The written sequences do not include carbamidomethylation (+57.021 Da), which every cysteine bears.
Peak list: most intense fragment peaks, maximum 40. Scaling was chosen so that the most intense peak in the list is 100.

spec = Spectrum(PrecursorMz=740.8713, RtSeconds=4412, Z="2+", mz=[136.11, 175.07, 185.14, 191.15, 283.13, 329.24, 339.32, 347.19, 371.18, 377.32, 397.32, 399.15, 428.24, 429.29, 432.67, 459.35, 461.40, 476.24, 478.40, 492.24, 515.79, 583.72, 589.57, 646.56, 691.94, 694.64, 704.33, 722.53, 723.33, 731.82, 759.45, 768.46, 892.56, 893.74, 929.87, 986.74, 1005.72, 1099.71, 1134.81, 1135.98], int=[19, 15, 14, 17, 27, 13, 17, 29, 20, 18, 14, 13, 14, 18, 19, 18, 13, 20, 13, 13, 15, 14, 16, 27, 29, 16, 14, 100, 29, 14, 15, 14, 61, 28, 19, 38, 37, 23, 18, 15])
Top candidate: M[+15.9949]AQELGIPTFETK (prob. 99%)
PTMs: oxidation on M1 | Calculated monoisotopic mass: 1479.7279 Da | Intensity explained: 54% | Backbone bonds with an ion: 6 of 12 | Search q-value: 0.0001 | Taxon: Deinococcus radiodurans | Observed mass: 1479.728 Da | Stretches of unproven order: M1-Q3, P8-F10, E11-K13
Peaks accounted for:
- 722.53: y6
- 892.56: y8
- 1005.72: y9
- 347.19: b3
- 723.33: y6 isotope
- 893.74: y8 isotope
- 646.56: b6
- 476.24: b4
- 459.35: b4-NH3
- 377.32: y3
- 1134.81: y10
- 191.15: a2
- 589.57: b5
- 1135.98: y10 isotope
- 759.45: b7
- 731.82: parent-H2O(2+)
- 329.24: b3-H2O

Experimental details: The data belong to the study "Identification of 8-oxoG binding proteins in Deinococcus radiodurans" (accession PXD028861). Derived from Deinococcus radiodurans R1 = ATCC 13939 = DSM 20539. Conditions of this sample: strain: R1 (ATCC 13939); material: whole-cell lysate; genotype: wild type; treatment: 8-oxoG-modified RNA bait; medium: TGY; time: harvested at OD600 0.8; extract: RNA affinity pull-down eluate. Proteins were digested with trypsin. Spectra were acquired by HCD fragmentation. Low-resolution MS/MS; allow 0.5 m/z on fragment masses.